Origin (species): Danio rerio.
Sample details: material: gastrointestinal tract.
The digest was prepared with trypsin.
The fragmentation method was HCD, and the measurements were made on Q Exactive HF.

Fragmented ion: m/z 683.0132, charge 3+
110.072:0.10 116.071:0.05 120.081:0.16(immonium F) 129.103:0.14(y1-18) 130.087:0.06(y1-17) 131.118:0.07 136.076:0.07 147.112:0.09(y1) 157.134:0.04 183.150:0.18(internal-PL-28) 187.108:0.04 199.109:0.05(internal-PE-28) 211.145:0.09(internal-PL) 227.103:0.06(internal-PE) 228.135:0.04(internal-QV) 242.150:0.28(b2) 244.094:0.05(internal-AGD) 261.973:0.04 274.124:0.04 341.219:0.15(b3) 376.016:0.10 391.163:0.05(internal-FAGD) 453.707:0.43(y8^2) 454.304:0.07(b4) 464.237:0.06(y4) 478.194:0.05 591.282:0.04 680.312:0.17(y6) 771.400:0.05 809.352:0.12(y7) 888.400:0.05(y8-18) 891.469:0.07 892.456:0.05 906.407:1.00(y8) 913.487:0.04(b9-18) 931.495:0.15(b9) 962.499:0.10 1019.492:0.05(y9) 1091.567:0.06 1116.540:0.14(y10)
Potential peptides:
1. LQVLSFAGDPLPESESTEK (near certain)
PTMs: none
Elemental formula: C90H143N21O33
Mass error: +1.0 ppm
Share of listed intensity explained: 79%
Bond coverage: 10 of 18
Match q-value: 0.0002
Precursor neutral mass: 2046.018 Da
Order not fixed by the main ion series: L1-Q2, S5-D9, S14-E15, S16-E18